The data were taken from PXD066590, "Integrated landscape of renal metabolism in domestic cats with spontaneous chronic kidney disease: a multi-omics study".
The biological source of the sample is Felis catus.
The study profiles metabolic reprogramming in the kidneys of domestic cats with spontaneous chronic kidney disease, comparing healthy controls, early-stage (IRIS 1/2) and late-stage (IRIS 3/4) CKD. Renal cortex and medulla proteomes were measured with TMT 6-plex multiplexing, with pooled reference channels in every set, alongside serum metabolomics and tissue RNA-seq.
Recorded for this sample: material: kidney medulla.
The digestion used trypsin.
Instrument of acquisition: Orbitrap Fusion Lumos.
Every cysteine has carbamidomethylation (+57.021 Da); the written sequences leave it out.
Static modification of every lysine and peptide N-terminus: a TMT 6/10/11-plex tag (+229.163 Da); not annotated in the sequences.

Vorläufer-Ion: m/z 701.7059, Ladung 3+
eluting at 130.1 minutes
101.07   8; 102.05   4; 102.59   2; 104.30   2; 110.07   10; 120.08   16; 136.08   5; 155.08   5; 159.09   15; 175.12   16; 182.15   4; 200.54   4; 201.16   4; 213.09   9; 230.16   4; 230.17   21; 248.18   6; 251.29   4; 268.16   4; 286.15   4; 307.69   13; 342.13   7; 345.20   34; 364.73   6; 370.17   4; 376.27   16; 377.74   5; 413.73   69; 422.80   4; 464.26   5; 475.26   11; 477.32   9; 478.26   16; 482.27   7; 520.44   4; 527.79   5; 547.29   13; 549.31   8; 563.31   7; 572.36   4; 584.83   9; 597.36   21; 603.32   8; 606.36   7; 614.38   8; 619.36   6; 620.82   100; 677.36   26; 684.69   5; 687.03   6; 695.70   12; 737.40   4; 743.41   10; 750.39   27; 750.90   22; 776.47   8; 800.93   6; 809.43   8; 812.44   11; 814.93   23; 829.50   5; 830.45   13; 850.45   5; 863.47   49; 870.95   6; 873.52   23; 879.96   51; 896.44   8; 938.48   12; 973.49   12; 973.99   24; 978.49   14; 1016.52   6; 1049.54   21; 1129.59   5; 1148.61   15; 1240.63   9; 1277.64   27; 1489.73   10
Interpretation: DLRPDEVADLFQATQR, almost certain
Modified residues: only the fixed ones | Molecular formula: C88[13C]4H148N25[15N]O30 | Calculated mass: 2102.0959 Da | Mass error: -0.0 ppm | Matched intensity: 69% | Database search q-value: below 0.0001 | Residues whose order the peaks leave open: L2-R3, P4-D5, T14-Q15
Annotated peaks: 620.82 b9++, 413.73 b5++, 879.96 y15++, 863.47 y7, 345.20 b1, 750.39 y6, 1277.64 y11, 677.36 b10++, 814.93 b12++, 750.90 b11++, 230.17 whole tag, 597.36 b3-NH3, 1049.54 y9, 175.12 y1, 478.26 b6++, 120.08 immonium F, 1148.61 y10, 978.49 y8, 307.69 b3++, 695.70 precursor-H2O+++, 938.48 b6-NH3, 475.26 y4, 1489.73 y13, 213.09 int. PD, 1240.63 b9, 809.43 b5-NH3, 603.32 y5, 101.07 immonium Q, 614.38 b3, 482.27 int. LRPD, 563.31 b8++, 342.13 int. PDE, 870.95 y15-H2O++, 527.79 b7++, 850.45 b13++, 286.15 y2-NH3, 102.05 immonium E